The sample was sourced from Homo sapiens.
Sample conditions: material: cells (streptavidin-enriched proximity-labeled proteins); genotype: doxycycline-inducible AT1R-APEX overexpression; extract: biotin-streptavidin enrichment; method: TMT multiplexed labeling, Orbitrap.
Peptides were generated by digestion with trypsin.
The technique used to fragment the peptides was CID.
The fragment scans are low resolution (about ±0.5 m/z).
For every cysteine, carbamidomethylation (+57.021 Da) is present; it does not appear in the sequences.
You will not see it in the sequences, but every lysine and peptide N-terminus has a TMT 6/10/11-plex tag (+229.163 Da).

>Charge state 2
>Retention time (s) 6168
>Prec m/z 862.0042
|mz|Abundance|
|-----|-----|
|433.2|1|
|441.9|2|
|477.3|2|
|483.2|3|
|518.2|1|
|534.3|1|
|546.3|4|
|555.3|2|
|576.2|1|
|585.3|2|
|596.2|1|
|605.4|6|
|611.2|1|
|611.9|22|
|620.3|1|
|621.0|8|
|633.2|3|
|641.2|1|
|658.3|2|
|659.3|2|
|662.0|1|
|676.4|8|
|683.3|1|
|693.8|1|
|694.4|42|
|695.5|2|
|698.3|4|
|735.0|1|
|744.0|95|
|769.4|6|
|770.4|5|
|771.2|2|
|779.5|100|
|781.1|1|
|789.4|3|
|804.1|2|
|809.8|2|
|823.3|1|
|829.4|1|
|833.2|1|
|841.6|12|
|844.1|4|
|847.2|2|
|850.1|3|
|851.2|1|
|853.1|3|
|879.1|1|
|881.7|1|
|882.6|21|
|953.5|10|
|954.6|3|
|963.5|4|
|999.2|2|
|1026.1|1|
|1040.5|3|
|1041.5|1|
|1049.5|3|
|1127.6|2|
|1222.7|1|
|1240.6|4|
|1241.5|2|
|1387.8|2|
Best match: NQLLAIASSLFVAF
Reliability: probable
Modifications: only the fixed ones | Chemical formula: C79[13C]4H132N17[15N]O21 | Theoretical neutral mass: 1721.9919 Da | Cleavages seen: 6 of 13 | Source protein: Propionyl-CoA carboxylase alpha chain, mitochondrial (PCCA, P05165) | Protein's organism: Homo sapiens
Interpreted peaks: y4 (483.2); y8 (841.6); b4 (698.3); b5 +A (769.4); b6 +I (882.6); b7 +A (953.5); b8 +S (1040.5); b10 +SL (1240.6); p-H2O++ (853.1); b8 iso1 (1041.5); b10 iso1 (1241.5)